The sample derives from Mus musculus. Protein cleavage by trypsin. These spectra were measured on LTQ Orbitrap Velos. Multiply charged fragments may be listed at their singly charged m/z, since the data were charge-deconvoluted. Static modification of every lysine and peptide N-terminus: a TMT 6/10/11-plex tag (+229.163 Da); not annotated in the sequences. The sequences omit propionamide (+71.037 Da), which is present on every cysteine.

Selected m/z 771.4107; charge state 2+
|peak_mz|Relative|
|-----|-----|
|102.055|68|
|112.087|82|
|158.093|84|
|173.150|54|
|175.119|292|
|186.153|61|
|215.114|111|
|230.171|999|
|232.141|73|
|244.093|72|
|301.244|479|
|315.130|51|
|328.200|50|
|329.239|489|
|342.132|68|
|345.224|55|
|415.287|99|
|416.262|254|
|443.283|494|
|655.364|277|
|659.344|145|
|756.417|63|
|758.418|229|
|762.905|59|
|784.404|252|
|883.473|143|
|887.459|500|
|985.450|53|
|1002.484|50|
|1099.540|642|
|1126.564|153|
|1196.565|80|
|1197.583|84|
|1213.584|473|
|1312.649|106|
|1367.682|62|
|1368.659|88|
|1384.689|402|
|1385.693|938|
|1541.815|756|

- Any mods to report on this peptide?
  The answer is no.

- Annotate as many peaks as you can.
  175.119 (y1 +R), 232.141 (y2 +G), 345.224 (y3 +L), 416.262 (y4 +A), 659.344 (y7 +GGE), 758.418 (y8 +V), 887.459 (y9 +E), 1002.484 (y10 +D), 1099.540 (y11 +P), 1213.584 (y12 +N), 329.239 (b1 +V), 443.283 (b2 +N), 655.364 (b4 +PD), 784.404 (b5 +E), 883.473 (b6 +V), 1126.564 (b9 +GGE), 1197.583 (b10 +A), 158.093 (y1-17), 215.114 (y2-17), 328.200 (y3-17), 985.450 (y10-17), 1196.565 (y12-17), 301.244 (a1), 415.287 (a2), 762.905 (precursor-17^2+), 1541.815 (precursor), 244.093 (GGE internal), 315.130 (GGEA internal), 342.132 (PDE internal), 102.055 (immonium E), 112.087 (immonium R-17), 230.171 (tag ion)

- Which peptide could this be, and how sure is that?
  - VNPDEVGGEALGR (confidence 99%)

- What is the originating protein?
  Hemoglobin subunit beta-2 (Hbb-b2, P02089), residues 19 to 31 (shared; other genes: 1).